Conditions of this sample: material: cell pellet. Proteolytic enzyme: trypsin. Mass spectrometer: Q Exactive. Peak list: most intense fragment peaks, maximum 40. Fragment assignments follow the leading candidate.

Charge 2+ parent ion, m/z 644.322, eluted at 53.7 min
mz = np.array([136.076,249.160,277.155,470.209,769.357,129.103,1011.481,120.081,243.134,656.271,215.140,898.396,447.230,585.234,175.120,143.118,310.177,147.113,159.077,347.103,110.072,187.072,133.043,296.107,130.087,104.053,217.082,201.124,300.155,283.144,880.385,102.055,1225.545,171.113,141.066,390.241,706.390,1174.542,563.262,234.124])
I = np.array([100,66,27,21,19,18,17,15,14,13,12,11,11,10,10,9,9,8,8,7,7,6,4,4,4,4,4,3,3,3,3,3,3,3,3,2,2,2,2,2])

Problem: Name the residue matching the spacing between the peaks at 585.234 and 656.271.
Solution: A difference of 71.037 is observed; it matches alanine (A), residue mass 71.037.

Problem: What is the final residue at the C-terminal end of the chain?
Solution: Residue: lysine (K).

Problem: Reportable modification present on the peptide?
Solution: Yes, the following: carbamidomethylation on C8.

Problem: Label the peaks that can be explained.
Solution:
147.113 → y1 +K
310.177 → y2 +Y
470.209 → y3 +C[Carbamidomethyl]
585.234 → y4 +D
656.271 → y5 +A
769.357 → y6 +L
898.396 → y7 +E
1011.481 → y8 +L
1174.542 → y9 +Y
277.155 → b2 +IY
390.241 → b3 +L
129.103 → y1-H2O
130.087 → y1-NH3
880.385 → y7-H2O
249.160 → a2
159.077 → int. AD-CO
187.072 → int. AD
215.140 → int. LE-CO
243.134 → int. LE
300.155 → int. LAD
347.103 → int. ADC[Carbamidomethyl]
102.055 → imm. E
133.043 → imm. C(cam)
136.076 → imm. Y

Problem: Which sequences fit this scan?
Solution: IYLELADC[Carbamidomethyl]YK
Reliability: very high